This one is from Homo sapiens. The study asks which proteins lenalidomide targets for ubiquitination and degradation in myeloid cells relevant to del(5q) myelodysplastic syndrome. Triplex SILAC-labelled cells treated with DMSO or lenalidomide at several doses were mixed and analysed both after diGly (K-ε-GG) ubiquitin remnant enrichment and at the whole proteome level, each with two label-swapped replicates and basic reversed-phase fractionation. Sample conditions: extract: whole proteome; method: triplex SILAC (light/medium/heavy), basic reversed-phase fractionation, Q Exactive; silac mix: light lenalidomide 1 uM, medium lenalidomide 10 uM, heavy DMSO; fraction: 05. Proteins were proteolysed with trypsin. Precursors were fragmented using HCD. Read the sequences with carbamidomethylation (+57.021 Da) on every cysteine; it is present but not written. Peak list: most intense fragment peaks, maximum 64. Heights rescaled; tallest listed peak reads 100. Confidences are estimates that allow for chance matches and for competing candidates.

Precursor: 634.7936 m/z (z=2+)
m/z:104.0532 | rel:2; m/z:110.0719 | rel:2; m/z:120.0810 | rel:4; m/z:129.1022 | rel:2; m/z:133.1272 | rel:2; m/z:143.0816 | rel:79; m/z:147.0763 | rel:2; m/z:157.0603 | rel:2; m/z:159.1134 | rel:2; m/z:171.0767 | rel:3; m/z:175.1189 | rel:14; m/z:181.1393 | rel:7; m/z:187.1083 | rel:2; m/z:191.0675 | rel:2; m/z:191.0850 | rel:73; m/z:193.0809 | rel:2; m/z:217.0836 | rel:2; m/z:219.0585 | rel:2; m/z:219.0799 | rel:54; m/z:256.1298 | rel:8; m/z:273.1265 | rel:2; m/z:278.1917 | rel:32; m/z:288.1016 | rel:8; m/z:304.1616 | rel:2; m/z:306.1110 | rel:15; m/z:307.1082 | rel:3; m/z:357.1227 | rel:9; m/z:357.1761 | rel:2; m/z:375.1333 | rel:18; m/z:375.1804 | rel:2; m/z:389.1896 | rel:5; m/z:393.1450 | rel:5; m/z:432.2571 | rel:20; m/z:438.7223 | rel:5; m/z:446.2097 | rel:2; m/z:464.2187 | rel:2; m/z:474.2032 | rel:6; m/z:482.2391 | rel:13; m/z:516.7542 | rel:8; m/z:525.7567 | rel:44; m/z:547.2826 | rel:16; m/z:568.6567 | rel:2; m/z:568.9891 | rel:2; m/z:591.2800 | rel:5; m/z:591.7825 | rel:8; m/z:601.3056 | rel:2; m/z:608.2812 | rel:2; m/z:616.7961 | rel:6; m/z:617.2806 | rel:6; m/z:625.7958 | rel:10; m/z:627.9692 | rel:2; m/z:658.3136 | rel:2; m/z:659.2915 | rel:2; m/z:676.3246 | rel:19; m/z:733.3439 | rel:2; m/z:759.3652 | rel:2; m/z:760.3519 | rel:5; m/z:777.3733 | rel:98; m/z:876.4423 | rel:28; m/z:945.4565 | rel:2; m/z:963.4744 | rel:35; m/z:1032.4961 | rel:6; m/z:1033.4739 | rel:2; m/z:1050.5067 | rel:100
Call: SMSSVTEDKER
Assignment confidence: almost certain
Mods: none | Chemical formula: C49H85N15O22S | Calculated monoisotopic mass: 1267.5714 Da | Mass error: +1.0 ppm | Share of listed intensity explained: 74% | Bond coverage: 10 of 10 | Source protein: Krev interaction trapped protein 1 (KRIT1, O00522) | Order not shown by the fragments: none
Peak assignments: 175.1189: y(1), 304.1616: y(2), 432.2571: y(3), 547.2826: y(4), 676.3246: y(5), 777.3733: y(6), 389.1896: y(6)(2+), 876.4423: y(7), 438.7223: y(7)(2+), 963.4744: y(8), 482.2391: y(8)(2+), 1050.5067: y(9), 525.7567: y(9)(2+), 591.2800: y(10)(2+), 219.0799: b(2), 306.1110: b(3), 393.1450: b(4), 658.3136: y(5)-H2O, 759.3652: y(6)-H2O, 760.3519: y(6)-NH3, 945.4565: y(8)-H2O, 1032.4961: y(9)-H2O, 1033.4739: y(9)-NH3, 516.7542: y(9)-H2O(2+), 288.1016: b(3)-H2O, 375.1333: b(4)-H2O, 474.2032: b(5)-H2O, 191.0850: a(2), 159.1134: int. SV-CO, 187.1083: int. SV, 104.0532: imm. M